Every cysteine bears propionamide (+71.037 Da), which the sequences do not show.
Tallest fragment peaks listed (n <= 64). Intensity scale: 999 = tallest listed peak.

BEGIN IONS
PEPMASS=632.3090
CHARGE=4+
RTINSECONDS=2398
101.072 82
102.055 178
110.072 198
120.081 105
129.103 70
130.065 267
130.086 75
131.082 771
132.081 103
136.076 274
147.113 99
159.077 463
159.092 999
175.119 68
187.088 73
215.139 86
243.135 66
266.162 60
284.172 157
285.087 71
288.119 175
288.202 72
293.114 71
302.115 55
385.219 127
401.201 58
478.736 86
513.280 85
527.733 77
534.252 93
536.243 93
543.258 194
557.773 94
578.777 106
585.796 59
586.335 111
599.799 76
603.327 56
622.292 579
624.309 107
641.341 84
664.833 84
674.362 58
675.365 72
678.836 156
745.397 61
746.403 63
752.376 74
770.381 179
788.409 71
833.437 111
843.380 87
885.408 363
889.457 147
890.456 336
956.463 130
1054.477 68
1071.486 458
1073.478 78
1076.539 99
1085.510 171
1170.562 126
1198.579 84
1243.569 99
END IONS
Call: SAELLHHYYEIVWDEQQTHK, 0.98
PTMs: none; Formula: C115H164N30O35; Precursor mass error: +3.7 ppm; Explained intensity: 68%; Backbone bonds with an ion: 15 of 19; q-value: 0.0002; Neutral mass: 2525.207 Da; Order taken from the database: S1-A2, L5-H7
Annotation:
147.113  y1
284.172  y2
385.219  y3
513.280  y4
641.341  y5
770.381  y6
885.408  y7
1071.486  y8
536.243  y8(2+)
1170.562  y9
159.077  b2
288.119  b3
401.201  b4
788.409  b7
557.773  b9(2+)
1243.569  b10
622.292  b10(2+)
678.836  b11(2+)
129.103  y1-18
130.086  y1-17
266.162  y2-18
624.309  y5-17
752.376  y6-18
527.733  y8-17(2+)
131.082  a2
215.139  internal EL-28
243.135  internal EL
293.114  internal YE
302.115  internal WD
101.072  immonium Q
102.055  immonium E
110.072  immonium H
136.076  immonium Y
159.092  immonium W

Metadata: Peptides were produced with trypsin as the protease. The mass spectrometer was Q Exactive.